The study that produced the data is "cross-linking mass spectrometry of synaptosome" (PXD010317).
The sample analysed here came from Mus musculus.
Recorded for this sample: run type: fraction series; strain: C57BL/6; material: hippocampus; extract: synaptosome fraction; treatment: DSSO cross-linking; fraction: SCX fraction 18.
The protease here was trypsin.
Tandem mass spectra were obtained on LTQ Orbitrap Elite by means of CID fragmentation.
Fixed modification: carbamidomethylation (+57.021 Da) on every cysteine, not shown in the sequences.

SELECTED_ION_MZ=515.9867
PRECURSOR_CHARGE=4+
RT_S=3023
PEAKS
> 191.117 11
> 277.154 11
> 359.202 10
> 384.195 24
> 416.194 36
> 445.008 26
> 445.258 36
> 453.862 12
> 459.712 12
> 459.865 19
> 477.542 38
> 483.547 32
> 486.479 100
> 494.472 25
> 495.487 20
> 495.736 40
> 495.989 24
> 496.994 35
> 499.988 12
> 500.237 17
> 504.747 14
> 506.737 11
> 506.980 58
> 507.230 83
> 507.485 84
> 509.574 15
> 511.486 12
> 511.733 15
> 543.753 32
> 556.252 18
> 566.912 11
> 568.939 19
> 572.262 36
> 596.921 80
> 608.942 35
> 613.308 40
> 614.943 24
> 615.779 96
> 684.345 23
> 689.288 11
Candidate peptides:
#1 AFTHGVAM[+15.9949]SGGGGVNMASHQ[+0.9840]K	weak, 40%
#2 AFTHGVAM[+15.9949]SGGGGVN[+0.9840]MASHQK	very weak, 30%
These differ only in where the modification sits.
Peak labels, taking the likeliest candidate: 543.753 -> y11++; 572.262 -> y12++; 615.779 -> y13++; 459.865 -> y14+++; 483.547 -> y15+++; 614.943 -> y19+++; 613.308 -> b6; 684.345 -> b7; 416.194 -> b8++; 459.712 -> b9++; 191.117 -> a2; 499.988 -> precursor-CH4SO++++; 511.486 -> precursor-H2O++++; 511.733 -> precursor-NH3++++; 500.237 -> precursor-CH4SO++++ M+1